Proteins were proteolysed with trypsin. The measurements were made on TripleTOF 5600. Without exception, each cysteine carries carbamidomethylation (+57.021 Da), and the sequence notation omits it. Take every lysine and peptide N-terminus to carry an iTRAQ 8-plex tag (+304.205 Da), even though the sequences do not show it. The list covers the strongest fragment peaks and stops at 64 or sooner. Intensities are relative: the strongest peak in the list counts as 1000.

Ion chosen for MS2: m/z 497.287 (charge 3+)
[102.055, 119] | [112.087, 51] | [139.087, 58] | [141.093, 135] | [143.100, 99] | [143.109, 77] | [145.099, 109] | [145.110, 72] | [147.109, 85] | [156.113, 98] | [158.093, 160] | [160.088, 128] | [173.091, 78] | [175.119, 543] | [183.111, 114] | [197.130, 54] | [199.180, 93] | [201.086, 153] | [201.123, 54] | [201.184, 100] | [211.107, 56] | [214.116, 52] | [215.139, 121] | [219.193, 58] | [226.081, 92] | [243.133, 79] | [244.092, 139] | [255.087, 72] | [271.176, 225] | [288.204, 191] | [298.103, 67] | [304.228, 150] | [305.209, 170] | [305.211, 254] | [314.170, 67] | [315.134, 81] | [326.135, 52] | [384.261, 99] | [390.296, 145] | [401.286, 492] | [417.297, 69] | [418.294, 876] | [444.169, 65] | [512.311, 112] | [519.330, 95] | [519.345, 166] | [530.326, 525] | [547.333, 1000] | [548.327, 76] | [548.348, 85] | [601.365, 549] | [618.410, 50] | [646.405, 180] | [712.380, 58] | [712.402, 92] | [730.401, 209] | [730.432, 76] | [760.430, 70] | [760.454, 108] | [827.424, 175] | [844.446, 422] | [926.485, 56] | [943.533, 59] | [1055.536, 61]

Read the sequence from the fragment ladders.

The precursor has m/z 497.287 and charge 3+, which gives a neutral mass of 1488.839 Da.

y series, C-terminal residue first, counted from water plus a proton (19.018):
y1 175.119: +156.101 = R
y2 288.204: +113.085 = L/I
y3 401.286: +113.082 = L/I
y4 530.326: +129.040 = E
y5 601.365: +71.039 = A
y6 730.401: +129.036 = E
y7 844.446: +114.045 = N
y8 943.533: +99.087 = V
Mass difference, last y ion to MH+: 546.31 = tentatively E + L/I, or N + Q, after taking off the terminal +304.21, order unknown

Here is the b series, read from the N-terminus and starting from a proton (1.007):
b1 418.294: +417.287 = L/I with the terminal +304.21
b2 547.333: +129.039 = E
b3 646.405: +99.072 = V
b4 760.454: +114.049 = N

The matched peptide reads LEVNEAELLR and has a calculated mass of 1488.845 Da. Telling L from I takes more than these masses.

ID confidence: 0.99
Annotated peaks: 175.119: y1, 288.204: y2, 401.286: y3, 530.326: y4, 601.365: y5, 730.401: y6, 844.446: y7, 943.533: y8, 418.294: b1, 547.333: b2, 646.405: b3, 760.454: b4, 158.093: y1-NH3, 271.176: y2-NH3, 384.261: y3-NH3, 512.311: y4-H2O, 712.402: y6-H2O, 827.424: y7-NH3, 926.485: y8-NH3, 1055.536: y9-NH3, 390.296: a1, 519.345: a2, 618.410: a3, 173.091: int(EA-CO), 201.086: int(EA), 214.116: int(VN), 215.139: int(EL-CO), 226.081: int(NE-H2O), 243.133: int(EL), 244.092: int(NE), 314.170: int(AEL), 444.169: int(NEAE), 102.055: imm(E), 112.087: imm(R-NH3), 305.211: intact tag